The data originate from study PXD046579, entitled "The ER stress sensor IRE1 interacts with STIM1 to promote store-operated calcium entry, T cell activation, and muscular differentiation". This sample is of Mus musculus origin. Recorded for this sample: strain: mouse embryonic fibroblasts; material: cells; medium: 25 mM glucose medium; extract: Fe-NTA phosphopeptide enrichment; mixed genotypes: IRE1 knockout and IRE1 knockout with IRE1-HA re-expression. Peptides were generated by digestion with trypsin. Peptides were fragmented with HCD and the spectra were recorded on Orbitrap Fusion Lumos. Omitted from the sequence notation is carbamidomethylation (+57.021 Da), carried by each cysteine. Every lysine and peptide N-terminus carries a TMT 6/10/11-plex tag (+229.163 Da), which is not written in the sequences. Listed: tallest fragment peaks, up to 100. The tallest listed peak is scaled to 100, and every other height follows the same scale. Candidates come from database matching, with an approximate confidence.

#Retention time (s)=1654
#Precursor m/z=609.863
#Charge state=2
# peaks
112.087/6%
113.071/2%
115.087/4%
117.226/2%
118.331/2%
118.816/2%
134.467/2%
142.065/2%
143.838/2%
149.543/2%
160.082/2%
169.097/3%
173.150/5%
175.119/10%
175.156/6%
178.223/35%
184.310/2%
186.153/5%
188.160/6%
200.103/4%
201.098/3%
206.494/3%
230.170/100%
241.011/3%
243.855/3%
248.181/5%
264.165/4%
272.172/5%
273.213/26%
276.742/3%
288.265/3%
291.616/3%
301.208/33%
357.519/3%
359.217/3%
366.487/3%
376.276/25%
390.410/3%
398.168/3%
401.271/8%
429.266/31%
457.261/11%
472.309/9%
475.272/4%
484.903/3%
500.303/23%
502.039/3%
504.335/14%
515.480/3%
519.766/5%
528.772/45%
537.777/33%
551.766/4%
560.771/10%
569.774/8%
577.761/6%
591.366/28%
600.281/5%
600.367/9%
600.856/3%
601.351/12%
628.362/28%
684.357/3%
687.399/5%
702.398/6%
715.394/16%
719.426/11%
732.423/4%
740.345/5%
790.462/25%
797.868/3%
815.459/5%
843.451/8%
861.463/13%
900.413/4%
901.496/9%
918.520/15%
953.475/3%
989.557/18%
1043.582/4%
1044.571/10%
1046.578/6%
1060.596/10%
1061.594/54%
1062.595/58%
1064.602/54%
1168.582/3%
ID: AQAQSQK
Certainty: high
Modified residues: only the fixed ones
Elemental formula: C46[13C]8H93N13[15N]2O16
Monoisotopic mass: 1217.7134 Da
Matched intensity: 45%
Bond coverage: 6 of 6
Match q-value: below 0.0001
Measured neutral mass: 1217.711 Da
Order not shown by the fragments: none
Explained peaks:
mz,ion
376.276,y1+
504.335,y2+
591.366,y3+
719.426,y4+
790.462,y5+
918.520,y6+
301.208,b1+
429.266,b2+
500.303,b3+
628.362,b4+
715.394,b5+
843.451,b6+
702.398,y4-NH3+
901.496,y6-NH3+
273.213,a1+
401.271,a2+
472.309,a3+
600.367,a4+
687.399,a5+
815.459,a6+
600.856,precursor-H2O++
601.351,precursor-NH3++
230.170,intact tag